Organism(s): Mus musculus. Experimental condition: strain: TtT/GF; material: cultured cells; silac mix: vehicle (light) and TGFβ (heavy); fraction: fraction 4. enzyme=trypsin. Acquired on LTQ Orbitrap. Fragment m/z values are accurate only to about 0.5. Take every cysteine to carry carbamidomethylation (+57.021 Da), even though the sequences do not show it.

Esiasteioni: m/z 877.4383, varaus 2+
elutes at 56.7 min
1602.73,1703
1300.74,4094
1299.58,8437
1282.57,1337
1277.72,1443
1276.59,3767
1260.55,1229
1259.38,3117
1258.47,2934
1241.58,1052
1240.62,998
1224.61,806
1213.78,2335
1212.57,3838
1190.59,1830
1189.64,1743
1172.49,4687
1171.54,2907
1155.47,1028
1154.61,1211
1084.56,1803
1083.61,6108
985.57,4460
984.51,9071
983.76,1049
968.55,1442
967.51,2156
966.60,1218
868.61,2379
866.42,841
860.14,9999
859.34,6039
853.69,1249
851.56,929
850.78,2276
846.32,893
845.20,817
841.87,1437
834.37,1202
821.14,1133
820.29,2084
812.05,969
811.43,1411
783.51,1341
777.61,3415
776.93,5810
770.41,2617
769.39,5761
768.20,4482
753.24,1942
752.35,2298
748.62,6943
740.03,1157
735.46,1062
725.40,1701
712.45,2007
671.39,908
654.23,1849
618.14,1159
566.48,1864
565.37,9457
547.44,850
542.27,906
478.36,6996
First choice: NSGPVSEVNTGFSPEVK[+6.0201] [secure, 99%]
Chemical formula: C69[13C]6H118N20O28
Error: -0.3 ppm
Matched intensity: 53%
Backbone bonds with an ion: 10 of 16
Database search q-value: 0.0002
Protein match: Serine/arginine repetitive matrix protein 2 (Srrm2, Q8BTI8)
Protein's organism: Mus musculus
Precursor neutral mass: 1752.862 Da
Stretches of unproven order: N1-S2, P4-V5, N9-T10, P14-K17
Labelled peaks: 478.36 -> y4; 542.27 -> b6; 565.37 -> y5; 566.48 -> y5 isotope; 654.23 -> b7-NH3; 671.39 -> b7; 712.45 -> y6; 748.62 -> y14²⁺; 752.35 -> b8-H2O; 769.39 -> y7; 776.93 -> y15²⁺; 866.42 -> b9-H2O; 868.61 -> precursor-H2O²⁺; 967.51 -> b10-H2O or y9-NH3; 984.51 -> y9; 1083.61 -> y10; 1084.56 -> y10 isotope; 1171.54 -> b12-H2O; 1189.64 -> b12; 1212.57 -> y11; 1276.59 -> b13; 1277.72 -> b13 isotope; 1299.58 -> y12; 1300.74 -> y12 isotope